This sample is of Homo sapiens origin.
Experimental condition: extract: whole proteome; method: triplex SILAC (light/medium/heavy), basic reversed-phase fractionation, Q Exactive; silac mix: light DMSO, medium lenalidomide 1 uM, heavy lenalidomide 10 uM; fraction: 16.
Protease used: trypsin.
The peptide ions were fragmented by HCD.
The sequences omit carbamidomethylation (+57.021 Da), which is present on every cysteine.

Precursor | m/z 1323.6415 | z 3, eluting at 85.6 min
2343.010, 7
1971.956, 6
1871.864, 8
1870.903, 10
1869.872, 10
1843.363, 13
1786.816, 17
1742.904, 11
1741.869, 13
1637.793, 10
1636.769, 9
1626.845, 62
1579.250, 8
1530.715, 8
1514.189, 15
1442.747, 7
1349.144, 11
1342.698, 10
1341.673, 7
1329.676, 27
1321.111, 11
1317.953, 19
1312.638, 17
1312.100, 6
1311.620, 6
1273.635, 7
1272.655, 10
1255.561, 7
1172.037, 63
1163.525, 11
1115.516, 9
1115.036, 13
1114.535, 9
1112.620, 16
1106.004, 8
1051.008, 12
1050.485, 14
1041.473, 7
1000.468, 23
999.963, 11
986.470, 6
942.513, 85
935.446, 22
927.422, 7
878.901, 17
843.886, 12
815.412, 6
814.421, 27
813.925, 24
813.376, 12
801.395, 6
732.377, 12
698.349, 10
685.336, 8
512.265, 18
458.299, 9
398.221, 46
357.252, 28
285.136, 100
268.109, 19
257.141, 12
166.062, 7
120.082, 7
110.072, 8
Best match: FHINWDNNMDRLEAIETQDPSLGCGLPLNCTPIK (confident, 99%)
Mods: only the fixed ones
Molecular formula: C171H266N48O55S3
Calculated monoisotopic mass: 3967.8655 Da
Precursor error: +9.4 ppm
Bonds covered: 22 of 33
Protein: Histone chaperone ASF1B (ASF1B, Q9NVP2)
Location: 149-182
Observed mass: 3967.903 Da
Assigned peaks: 357.252 -> y3; 458.299 -> y4; 732.377 -> y6; 942.513 -> y8; 1112.620 -> y10; 1272.655 -> y11; 1329.676 -> y12; 1442.747 -> y13; 1626.845 -> y15; 813.925 -> y15 2+; 1741.869 -> y16; 1341.673 -> y24 2+; 285.136 -> b2; 398.221 -> b3; 512.265 -> b4; 698.349 -> b5; 813.376 -> b6; 927.422 -> b7; 1041.473 -> b8; 878.901 -> b14 2+; 1869.872 -> b15; 935.446 -> b15 2+; 999.963 -> b16 2+; 1050.485 -> b17 2+; 1114.535 -> b18 2+; 1172.037 -> b19 2+; 1349.144 -> b23 2+; 1514.189 -> b26 2+; 1312.638 -> y12-NH3; 1106.004 -> b18-NH3 2+; 1163.525 -> b19-NH3 2+; 1255.561 -> b21-NH3 2+; 1311.620 -> b22-H2O 2+; 1312.100 -> b22-NH3 2+; 257.141 -> a2; 1317.953 -> parent-NH3 3+; 110.072 -> Imm-H; 120.082 -> Imm-F; 814.421 -> y15 2+ iso1; 1000.468 -> b16 2+ iso1; 1115.036 -> b18 2+ iso1